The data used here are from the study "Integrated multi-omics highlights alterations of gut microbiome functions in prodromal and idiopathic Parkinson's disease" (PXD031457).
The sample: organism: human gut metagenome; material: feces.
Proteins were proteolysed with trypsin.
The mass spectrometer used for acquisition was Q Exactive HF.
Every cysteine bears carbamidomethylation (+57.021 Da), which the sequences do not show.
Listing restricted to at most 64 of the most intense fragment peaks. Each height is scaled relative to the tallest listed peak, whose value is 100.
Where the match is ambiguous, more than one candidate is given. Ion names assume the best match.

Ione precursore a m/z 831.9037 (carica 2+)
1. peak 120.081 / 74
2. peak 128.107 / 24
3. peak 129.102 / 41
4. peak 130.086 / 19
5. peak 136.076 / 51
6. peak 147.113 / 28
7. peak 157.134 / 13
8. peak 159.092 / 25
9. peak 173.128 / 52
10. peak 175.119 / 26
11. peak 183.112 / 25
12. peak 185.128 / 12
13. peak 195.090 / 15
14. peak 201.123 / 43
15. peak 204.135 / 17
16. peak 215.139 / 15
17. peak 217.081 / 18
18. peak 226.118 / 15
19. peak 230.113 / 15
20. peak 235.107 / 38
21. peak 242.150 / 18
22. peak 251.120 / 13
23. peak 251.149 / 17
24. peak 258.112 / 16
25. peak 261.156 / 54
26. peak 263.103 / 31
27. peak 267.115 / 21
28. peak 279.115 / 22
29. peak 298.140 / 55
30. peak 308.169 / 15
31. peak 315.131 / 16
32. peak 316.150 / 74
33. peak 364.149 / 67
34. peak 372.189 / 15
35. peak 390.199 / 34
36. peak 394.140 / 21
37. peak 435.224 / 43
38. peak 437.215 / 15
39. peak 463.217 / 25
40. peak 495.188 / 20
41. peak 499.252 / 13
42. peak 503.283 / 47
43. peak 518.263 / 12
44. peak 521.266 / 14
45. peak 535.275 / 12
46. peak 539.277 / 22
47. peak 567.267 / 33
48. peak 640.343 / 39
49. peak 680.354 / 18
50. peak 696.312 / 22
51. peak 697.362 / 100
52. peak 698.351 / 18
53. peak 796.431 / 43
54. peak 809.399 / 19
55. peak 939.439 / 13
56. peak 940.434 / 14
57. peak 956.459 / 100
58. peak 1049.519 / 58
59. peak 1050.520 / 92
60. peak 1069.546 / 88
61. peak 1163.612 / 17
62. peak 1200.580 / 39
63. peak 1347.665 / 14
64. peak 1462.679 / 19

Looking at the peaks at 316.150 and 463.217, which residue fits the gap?
A difference of 147.067 is observed; it matches phenylalanine (F), residue mass 147.068.

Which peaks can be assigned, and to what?
147.113 -> y1, 204.135 -> y2, 261.156 -> y3, 390.199 -> y4, 503.283 -> y5, 640.343 -> y6, 697.362 -> y7, 796.431 -> y8, 956.459 -> y9, 1069.546 -> y10, 535.275 -> y10(2+), 1200.580 -> y11, 1347.665 -> y12, 1462.679 -> y13, 201.123 -> b2, 316.150 -> b3, 463.217 -> b4, 129.102 -> y1-H2O, 130.086 -> y1-NH3, 372.189 -> y4-H2O, 939.439 -> y9-NH3, 183.112 -> b2-H2O, 298.140 -> b3-H2O, 173.128 -> a2, 435.224 -> a4, 195.090 -> internal GH, 217.081 -> internal TD, 235.107 -> internal DF-CO, 251.120 -> internal FM-CO, 251.149 -> internal HL, 263.103 -> internal DF, 279.115 -> internal FM, 308.169 -> internal GHL, 364.149 -> internal TDF, 394.140 -> internal DFM, 437.215 -> internal GHLE, 495.188 -> internal TDFM, 120.081 -> immonium F, 940.434 -> y9-NH3 13C

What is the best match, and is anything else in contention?
1. VTDFMLCVGHLEGGK 99%

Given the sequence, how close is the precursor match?
+1.4 ppm, based on a calculated m/z of 831.9026.

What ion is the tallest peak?
m/z 956.459: y9, the last 9 residues (CVGHLEGGK), charge 1+.

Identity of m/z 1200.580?
That's y11 at m/z 1200.580, in other words the last 11 residues (MLCVGHLEGGK), charge 1+.